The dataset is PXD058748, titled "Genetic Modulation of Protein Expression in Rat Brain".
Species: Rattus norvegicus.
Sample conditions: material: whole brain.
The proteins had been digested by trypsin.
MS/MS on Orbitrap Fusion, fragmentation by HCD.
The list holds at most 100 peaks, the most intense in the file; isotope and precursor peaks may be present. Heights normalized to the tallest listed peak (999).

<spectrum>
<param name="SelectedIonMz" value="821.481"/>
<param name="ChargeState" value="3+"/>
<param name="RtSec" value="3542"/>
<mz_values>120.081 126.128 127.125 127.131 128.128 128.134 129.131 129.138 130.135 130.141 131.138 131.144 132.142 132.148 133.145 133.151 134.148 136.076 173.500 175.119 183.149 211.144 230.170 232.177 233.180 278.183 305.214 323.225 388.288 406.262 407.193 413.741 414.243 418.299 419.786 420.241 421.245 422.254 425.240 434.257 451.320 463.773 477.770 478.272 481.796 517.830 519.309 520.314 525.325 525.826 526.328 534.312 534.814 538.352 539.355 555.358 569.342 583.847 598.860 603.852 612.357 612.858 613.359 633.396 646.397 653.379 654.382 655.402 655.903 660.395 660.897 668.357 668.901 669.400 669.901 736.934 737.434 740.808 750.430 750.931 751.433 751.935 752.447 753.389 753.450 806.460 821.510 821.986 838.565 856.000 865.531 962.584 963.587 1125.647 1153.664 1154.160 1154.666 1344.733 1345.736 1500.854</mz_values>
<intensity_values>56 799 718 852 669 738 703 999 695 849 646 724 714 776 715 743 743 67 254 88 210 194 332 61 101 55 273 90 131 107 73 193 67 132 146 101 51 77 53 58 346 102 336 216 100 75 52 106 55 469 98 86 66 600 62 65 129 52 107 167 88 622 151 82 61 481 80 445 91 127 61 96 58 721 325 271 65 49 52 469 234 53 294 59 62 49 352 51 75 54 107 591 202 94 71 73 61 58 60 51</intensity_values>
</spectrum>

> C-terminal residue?
Lysine, symbol K.

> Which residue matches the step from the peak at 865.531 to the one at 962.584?
Here the gap is 97.053, a match for proline (P) with its residue mass of 97.053.

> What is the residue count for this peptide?
Residues: 14.

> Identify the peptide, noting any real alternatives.
[+304.2071]-TK[+304.2071]PDSSLYPLVDSK[+304.2071]
How sure: 99%

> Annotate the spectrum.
[(126.128, "tag reporter"), (127.125, "tag reporter"), (127.131, "tag reporter"), (128.128, "tag reporter"), (128.134, "tag reporter"), (129.131, "tag reporter"), (129.138, "tag reporter"), (130.135, "tag reporter"), (130.141, "tag reporter"), (131.138, "tag reporter"), (131.144, "tag reporter"), (132.142, "tag reporter"), (132.148, "tag reporter"), (133.145, "tag reporter"), (133.151, "tag reporter"), (134.148, "tag reporter"), (136.076, "imm Y"), (183.149, "int PL-CO"), (211.144, "int PL"), (305.214, "cleaved tag"), (406.262, "b1"), (419.786, "b2++"), (425.240, "int PLVD"), (451.320, "y1"), (481.796, "y6++"), (525.826, "b4++"), (526.328, "b4++ iso1"), (538.352, "y2"), (539.355, "y2 iso1"), (569.342, "b5++"), (603.852, "b6-H2O++"), (612.858, "b6++"), (613.359, "b6++ iso1"), (653.379, "y3"), (654.382, "y3 iso1"), (660.395, "b7-H2O++"), (660.897, "b7-H2O++ iso1"), (669.400, "b7++"), (669.901, "b7++ iso1"), (750.931, "b8++"), (751.433, "b8++ iso1"), (751.935, "b8++ iso2"), (752.447, "y4"), (753.450, "y4 iso1"), (838.565, "b2"), (856.000, "b10++"), (865.531, "y5"), (962.584, "y6"), (963.587, "y6 iso1"), (1125.647, "y7"), (1500.854, "b8")]

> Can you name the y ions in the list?
y1, y2, y3, y4, y5, y6 and y7.

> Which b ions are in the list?
b1, b2, b4, b5, b6, b7, b8 and b10.

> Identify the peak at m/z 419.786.
For m/z 419.786, the assignment is b2++: the first 2 residues (TK), charge 2+.